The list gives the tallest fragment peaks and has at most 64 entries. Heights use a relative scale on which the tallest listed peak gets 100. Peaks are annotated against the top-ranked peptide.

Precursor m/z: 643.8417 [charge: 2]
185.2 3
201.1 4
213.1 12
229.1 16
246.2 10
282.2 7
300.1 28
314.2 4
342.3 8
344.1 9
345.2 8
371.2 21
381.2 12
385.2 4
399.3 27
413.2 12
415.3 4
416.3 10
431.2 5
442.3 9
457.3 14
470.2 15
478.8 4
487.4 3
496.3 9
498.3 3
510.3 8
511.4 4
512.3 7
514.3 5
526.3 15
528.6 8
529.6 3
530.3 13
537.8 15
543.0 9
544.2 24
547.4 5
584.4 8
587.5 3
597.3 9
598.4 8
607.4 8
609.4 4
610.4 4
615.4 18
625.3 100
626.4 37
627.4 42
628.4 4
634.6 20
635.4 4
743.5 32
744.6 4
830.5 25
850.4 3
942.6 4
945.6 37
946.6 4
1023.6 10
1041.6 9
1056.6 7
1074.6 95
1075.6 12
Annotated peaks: 185.2 -> a2; 213.1 -> b2; 246.2 -> y2; 342.3 -> b3; 399.3 -> y4-17; 416.3 -> y4; 457.3 -> b4; 526.3 -> b5-18; 530.3 -> y5-17; 537.8 -> y10^2+; 544.2 -> b5; 547.4 -> y5; 587.5 -> y11^2+; 615.4 -> a6; 625.3 -> b6-18; 626.4 -> b6-18 isotope; 627.4 -> y6-17; 628.4 -> y6-17 isotope; 743.5 -> y7; 744.6 -> y7 isotope; 830.5 -> y8; 942.6 -> b9; 945.6 -> y9; 946.6 -> y9 isotope; 1023.6 -> b10-18; 1041.6 -> b10; 1056.6 -> y10-18; 1074.6 -> y10; 1075.6 -> y10 isotope
Call: IVEDSVPMAVAR
Confidence in the match: 0.99
Chemical formula: C55H95N15O18S | Calculated monoisotopic mass: 1285.6700 Da | Explained intensity: 67% | Bond coverage: 9 of 11 | Precursor neutral mass: 1285.669 Da

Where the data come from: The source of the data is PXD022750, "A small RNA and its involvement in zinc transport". The sample derives from Haloferax volcanii. Sample conditions: strain: H66; genotype: wild type; material: cells; extract: cytosolic fraction; medium: Hv-Ca medium with uracil; time: exponential phase (OD650 0.6-0.74). Digested with trypsin. Acquired on LTQ Orbitrap Velos with CID. Fragment masses are of low resolution, good to about 0.5 m/z.